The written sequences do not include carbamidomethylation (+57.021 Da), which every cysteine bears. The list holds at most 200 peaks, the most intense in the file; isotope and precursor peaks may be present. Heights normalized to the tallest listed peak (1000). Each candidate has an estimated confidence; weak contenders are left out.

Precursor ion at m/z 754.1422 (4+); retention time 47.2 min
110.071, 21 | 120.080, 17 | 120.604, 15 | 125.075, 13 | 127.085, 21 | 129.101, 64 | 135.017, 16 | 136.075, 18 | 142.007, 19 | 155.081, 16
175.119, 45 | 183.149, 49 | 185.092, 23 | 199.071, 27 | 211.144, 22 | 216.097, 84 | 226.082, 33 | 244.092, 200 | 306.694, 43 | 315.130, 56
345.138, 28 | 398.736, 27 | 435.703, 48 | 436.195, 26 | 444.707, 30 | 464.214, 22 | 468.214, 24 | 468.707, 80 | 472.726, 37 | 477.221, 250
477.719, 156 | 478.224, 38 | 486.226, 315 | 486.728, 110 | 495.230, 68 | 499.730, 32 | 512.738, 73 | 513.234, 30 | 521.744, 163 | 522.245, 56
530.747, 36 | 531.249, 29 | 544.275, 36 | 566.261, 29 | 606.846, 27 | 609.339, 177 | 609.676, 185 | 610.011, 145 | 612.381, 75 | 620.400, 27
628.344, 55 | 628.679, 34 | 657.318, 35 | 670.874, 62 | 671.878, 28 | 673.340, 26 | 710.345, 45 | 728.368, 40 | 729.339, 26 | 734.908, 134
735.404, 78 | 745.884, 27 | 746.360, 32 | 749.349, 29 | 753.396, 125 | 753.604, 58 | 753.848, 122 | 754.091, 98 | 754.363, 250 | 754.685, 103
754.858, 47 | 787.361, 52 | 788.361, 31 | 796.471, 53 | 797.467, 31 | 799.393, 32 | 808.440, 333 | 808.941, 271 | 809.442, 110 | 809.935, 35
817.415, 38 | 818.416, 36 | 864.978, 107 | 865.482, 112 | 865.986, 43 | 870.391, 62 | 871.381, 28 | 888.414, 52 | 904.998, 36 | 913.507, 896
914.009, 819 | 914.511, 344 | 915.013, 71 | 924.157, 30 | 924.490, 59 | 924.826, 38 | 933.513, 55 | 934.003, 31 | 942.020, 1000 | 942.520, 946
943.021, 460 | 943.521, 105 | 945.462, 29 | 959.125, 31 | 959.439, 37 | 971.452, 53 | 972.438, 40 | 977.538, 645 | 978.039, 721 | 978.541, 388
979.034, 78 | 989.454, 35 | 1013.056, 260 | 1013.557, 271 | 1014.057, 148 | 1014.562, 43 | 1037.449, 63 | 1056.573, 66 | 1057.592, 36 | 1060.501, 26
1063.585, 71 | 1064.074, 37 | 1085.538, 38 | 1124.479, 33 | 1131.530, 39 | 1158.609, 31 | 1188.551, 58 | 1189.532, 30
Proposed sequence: NEAKTGADTTAAGPLFQQRPYPSPGAVLR
Match confidence: high, 99%
Runners-up: n/a
Mods: none; Monoisotopic mass: 3012.5417 Da; Share of listed intensity explained: 81%; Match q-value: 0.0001; From protein: Polyglutamine-binding protein 1 (PQBP1, O60828)
Annotation: y17 2+ 942.02; y17 2+ iso1 942.52; y16 2+ 913.51; y16 2+ iso1 914.01; y18 2+ iso1 978.04; y18 2+ 977.54; y17 2+ iso2 943.02; y18 2+ iso2 978.54; y16 2+ iso2 914.51; y14 2+ 808.44; b10-H2O 2+ 486.23; y14 2+ iso1 808.94; y19 2+ iso1 1013.56; y19 2+ 1013.06; b2 244.09; y16 3+ iso1 609.68; y16 3+ 609.34; b11-H2O 2+ 521.74; y19 2+ iso2 1014.06; y16 3+ iso2 610.01; y13 2+ 734.91; y15 2+ iso1 865.48; b10-H2O 2+ iso1 486.73; y14 2+ iso2 809.44; y15 2+ 864.98; y17 2+ iso3 943.52; a2 216.10; y13 2+ iso1 735.40; y6 612.38; y16 2+ iso3 915.01; y20 2+ 1063.59; b10 2+ 495.23; y10 1056.57; y12 2+ 670.87; b9-H2O 870.39; y27 3+ iso1 924.49; b13 1188.55; b11-H2O 2+ iso1 522.25; b3 315.13; y17-NH3 2+ 933.51; y17 3+ 628.34; b10-H2O 971.45; y8 796.47; b9 888.41; b8 787.36; int(PL-CO) 183.15; b9-H2O 2+ 435.70; y1 175.12; y15 2+ iso2 865.99; y6 2+ 306.69; y19 2+ iso3 1014.56; b10-NH3 972.44; b12 1131.53; y27 3+ iso2 924.83; y16-NH3 2+ 905.00; b5 544.28; b11 2+ 530.75; b10 989.45; y17 3+ iso1 628.68; b2-H2O 226.08; b8 iso1 788.36; b9 2+ 444.71; y27 3+ 924.16; b12 2+ 566.26; b11 2+ iso1 531.25; int(TGAD) 345.14; b9-NH3 871.38; y8 2+ 398.74; y11 2+ 606.85; b9-NH3 2+ 436.20; b11 1060.50; int(PS) 185.09; int(PL) 211.14; int(GP-CO) 127.09; immonium Y 136.08; immonium F 120.08; int(GP) 155.08

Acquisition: This one is from Homo sapiens. Conditions of this sample: strain: HAP1; material: cells; genotype: ADO knockout, transfected with JUNB-FLAG plasmid; health: chronic myelogenous leukemia derived cell line; treatment: non-targeting control siRNA; dose: 25 nM siRNA; medium: IMDM; extract: JUNB-FLAG immunoprecipitation (Flag-Trap), Arg-C digest. Mass spectrometer Orbitrap Eclipse, fragmentation HCD.